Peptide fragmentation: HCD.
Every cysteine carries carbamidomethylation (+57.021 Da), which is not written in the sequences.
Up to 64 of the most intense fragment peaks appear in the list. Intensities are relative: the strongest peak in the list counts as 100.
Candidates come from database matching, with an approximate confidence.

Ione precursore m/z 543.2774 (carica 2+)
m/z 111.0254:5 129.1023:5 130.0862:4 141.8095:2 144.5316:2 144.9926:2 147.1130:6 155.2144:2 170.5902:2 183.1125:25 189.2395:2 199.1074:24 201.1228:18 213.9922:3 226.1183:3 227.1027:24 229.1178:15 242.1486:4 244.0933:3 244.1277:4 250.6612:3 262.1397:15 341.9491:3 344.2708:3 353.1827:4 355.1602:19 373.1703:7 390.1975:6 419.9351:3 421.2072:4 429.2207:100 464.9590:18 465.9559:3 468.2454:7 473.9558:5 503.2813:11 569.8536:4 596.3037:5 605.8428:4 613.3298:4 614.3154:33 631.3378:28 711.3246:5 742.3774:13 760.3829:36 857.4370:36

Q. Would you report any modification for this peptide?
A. No, there is none to report.

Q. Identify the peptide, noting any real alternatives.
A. IDPEQLQDK, 99%

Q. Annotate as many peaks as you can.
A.
m/z 129.1023: y1-H2O
m/z 130.0862: y1-NH3
m/z 147.1130: y1
m/z 199.1074: internal-PE-CO
m/z 201.1228: a2
m/z 227.1027: internal-PE
m/z 229.1178: b2
m/z 242.1486: internal-QL
m/z 244.0933: internal-QD
m/z 244.1277: y2-H2O
m/z 262.1397: y2
m/z 355.1602: internal-PEQ
m/z 373.1703: y3-NH3
m/z 390.1975: y3
m/z 429.2207: y7++
m/z 468.2454: internal-PEQL
m/z 503.2813: y4
m/z 596.3037: internal-PEQLQ
m/z 613.3298: y5-H2O
m/z 614.3154: y5-NH3
m/z 631.3378: y5
m/z 711.3246: internal-PEQLQD
m/z 742.3774: y6-H2O
m/z 760.3829: y6
m/z 857.4370: y7

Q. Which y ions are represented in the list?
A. y1, y2, y3, y4, y5, y6 and y7.